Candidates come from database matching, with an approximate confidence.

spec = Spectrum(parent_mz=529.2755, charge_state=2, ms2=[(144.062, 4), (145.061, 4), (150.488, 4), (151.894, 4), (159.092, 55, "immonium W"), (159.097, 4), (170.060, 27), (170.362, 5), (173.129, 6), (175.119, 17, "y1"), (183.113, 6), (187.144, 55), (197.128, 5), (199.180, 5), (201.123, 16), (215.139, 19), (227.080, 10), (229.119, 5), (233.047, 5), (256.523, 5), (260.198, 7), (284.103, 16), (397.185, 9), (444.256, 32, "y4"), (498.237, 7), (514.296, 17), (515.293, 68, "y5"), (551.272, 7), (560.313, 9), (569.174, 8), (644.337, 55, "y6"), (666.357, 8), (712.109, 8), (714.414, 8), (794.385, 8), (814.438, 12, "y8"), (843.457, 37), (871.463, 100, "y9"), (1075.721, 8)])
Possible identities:
1) WGGLEAPATR: confident
Modifications: none
Calculated mass: 1056.5352 Da
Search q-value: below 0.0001
Precursor neutral mass: 1056.536 Da
Residues whose order the peaks leave open: G3-L4, P7-T9

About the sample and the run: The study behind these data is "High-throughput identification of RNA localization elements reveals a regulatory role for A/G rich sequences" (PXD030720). Sample species: Mus musculus. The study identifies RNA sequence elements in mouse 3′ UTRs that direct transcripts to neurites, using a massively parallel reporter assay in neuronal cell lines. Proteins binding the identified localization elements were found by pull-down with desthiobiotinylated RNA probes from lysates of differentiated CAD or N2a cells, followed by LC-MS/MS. Sample details: material: RNA pull-down eluate from differentiated neuronal cell lysate; extract: desthiobiotinylated RNA affinity purification. Digestion protease: trypsin. Run on Q Exactive HF. Peaks come from MaxQuant's processed lists, in which most multiply charged fragments are given as 1+.